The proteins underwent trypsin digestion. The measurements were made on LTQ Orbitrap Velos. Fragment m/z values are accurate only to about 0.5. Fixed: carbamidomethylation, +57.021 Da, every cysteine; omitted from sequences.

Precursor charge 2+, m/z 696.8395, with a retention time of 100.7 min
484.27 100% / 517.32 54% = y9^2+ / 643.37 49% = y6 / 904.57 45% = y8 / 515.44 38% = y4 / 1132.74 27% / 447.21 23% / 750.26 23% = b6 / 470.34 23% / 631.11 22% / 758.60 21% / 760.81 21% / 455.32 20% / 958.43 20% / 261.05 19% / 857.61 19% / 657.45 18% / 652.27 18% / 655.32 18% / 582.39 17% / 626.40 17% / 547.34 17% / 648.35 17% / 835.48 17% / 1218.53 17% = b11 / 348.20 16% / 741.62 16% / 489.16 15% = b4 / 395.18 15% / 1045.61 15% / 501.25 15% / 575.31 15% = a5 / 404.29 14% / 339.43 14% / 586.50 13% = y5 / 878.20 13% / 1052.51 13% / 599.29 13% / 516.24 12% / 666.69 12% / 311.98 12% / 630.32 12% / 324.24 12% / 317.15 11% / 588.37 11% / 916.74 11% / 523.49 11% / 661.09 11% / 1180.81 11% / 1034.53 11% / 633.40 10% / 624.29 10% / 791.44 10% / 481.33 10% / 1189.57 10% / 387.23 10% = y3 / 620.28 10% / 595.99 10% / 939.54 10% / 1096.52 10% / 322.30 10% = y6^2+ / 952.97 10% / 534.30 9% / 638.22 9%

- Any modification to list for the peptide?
  Yes, list oxidation on M6.

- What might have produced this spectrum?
  DPFENM[Oxidation]GAQLVR
Probability: 99%

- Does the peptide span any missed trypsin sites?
  Missed sites: 0.